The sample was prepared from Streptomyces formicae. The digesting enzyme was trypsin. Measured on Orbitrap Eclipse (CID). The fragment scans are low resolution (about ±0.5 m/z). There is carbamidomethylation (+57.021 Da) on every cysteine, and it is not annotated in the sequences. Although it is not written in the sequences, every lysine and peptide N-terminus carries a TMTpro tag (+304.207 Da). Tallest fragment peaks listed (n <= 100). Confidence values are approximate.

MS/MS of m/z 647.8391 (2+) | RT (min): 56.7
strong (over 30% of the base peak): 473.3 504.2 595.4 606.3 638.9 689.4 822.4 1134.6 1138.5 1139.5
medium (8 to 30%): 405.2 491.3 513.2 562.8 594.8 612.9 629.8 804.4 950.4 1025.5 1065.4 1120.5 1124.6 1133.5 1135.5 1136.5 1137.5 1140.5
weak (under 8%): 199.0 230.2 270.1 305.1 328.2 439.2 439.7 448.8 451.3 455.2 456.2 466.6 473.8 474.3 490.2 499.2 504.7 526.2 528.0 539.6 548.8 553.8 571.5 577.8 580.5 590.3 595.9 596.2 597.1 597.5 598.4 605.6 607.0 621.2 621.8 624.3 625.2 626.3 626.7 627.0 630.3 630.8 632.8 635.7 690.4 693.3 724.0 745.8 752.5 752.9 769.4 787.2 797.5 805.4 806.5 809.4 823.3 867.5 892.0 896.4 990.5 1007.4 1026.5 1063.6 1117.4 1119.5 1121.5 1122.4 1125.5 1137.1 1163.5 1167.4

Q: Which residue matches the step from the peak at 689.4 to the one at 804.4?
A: The gap is 115.0, which matches aspartate (D), residue mass 115.0.

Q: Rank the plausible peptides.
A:
* WDSEQGLR	confident

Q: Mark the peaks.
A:
473.3  y4+
689.4  y6+
804.4  y7+
491.3  b1+
606.3  b2+
693.3  b3+
822.4  b4+
950.4  b5+
1007.4  b6+
1120.5  b7+
328.2  y3-NH3+
990.5  b6-NH3+
638.9  prec-H2O++
690.4  y6+ M+1
805.4  y7+ M+1
823.3  b4+ M+1
1121.5  b7+ M+1

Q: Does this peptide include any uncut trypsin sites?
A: It has none.

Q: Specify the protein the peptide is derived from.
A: Vanadium chloroperoxidase (KY5_2585c, A0A291Q7Z3), residues 433 to 440.

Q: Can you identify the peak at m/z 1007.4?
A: The identity of the m/z 1007.4 peak is b6+: the first 6 residues (WDSEQG), charge 1+.

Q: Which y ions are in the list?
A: y4, y6 and y7.